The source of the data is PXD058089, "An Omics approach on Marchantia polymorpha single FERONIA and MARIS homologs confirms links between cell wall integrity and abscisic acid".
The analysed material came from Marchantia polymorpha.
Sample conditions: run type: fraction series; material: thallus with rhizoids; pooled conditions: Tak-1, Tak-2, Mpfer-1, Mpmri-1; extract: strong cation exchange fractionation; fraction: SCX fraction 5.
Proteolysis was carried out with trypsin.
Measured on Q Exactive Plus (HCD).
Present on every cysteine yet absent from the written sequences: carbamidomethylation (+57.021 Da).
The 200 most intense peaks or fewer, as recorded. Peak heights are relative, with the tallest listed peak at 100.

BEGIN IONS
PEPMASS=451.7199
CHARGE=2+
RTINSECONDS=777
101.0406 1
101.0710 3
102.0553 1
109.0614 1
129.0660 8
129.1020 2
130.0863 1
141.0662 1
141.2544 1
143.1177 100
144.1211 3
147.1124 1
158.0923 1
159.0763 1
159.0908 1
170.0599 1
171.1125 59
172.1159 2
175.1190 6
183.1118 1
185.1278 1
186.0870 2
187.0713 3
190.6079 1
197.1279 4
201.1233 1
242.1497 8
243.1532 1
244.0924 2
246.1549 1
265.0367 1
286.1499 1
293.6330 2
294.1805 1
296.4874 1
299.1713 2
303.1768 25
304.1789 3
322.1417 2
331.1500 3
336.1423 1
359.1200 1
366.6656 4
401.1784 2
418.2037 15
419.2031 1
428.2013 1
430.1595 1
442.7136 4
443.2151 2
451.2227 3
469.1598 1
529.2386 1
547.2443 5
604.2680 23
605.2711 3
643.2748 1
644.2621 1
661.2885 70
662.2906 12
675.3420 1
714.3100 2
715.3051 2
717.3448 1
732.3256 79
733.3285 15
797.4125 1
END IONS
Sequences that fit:
#1 GLAGGEDGAR (firm)
Modified residues: none | Precursor mass error: -0.1 ppm | Intensity explained: 94% | Cleavages seen: 8 of 9 | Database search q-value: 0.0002 | Protein: 5-oxoprolinase (AXG93_4666s1210, A0A176W262) | Species: Marchantia polymorpha | Measured neutral mass: 901.425 Da | Residues whose order the peaks leave open: G1-L2
Peaks accounted for: AG-CO internal (101.0710), imm E (102.0553), AG internal (129.0660), a2 (143.1177), a2 iso1 (144.1211), y1-NH3 (158.0923), GE-CO internal (159.0763), b2 (171.1125), b2 iso1 (172.1159), y1 (175.1190), LA internal (185.1278), AGG internal (186.0870), GE internal (187.0713), b3 (242.1497), b3 iso1 (243.1532), GGE internal (244.0924), y2 (246.1549), y3-NH3 (286.1499), y6-H2O²⁺ (293.6330), b4 (299.1713), y3 (303.1768), y3 iso1 (304.1789), y7-H2O²⁺ (322.1417), y7²⁺ (331.1500), GGED internal (359.1200), y8²⁺ (366.6656), y4-NH3 (401.1784), y4 (418.2037), y4 iso1 (419.2031), precursor-H2O²⁺ (442.7136), precursor-H2O²⁺ iso1 (443.2151), y5-H2O (529.2386), y5 (547.2443), y6 (604.2680), y6 iso1 (605.2711), y7-H2O (643.2748), y7-NH3 (644.2621), y7 (661.2885), y7 iso1 (662.2906), y8-H2O (714.3100), y8-NH3 (715.3051), y8 (732.3256), y8 iso1 (733.3285)